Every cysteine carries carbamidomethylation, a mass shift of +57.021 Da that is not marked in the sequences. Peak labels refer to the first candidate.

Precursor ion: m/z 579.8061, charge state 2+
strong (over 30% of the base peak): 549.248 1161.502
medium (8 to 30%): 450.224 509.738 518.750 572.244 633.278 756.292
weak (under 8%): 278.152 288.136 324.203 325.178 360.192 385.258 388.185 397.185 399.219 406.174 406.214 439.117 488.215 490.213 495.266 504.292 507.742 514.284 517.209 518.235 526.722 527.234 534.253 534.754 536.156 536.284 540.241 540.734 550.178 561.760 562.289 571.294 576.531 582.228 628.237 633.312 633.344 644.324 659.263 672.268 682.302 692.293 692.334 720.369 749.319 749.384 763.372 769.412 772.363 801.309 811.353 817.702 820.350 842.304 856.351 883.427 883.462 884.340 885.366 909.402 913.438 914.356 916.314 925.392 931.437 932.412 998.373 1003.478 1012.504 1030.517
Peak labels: y5 633.278, y8 931.437, y9 1030.517, b8 883.462, b9 1012.504, y8-H2O 913.438, b3-H2O 324.203, precursor-NH3²⁺ 571.294
Plausible peptides:
- KVNALNNEEK: high, 90%
Mass error: -5.5 ppm
From protein: site-specific DNA-methyltransferase (adenine-specific) (Amuc_1915, B2UNL2)
Observed mass: 1157.598 Da

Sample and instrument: The analysed material came from Akkermansia muciniphila ATCC BAA-835. Sample conditions: strain: ATCC BAA-835; treatment: monoculture; medium: BHI base medium; material: cell pellet; time: 24 h. The proteins were cleaved with trypsin. Spectrometer: timsTOF Pro.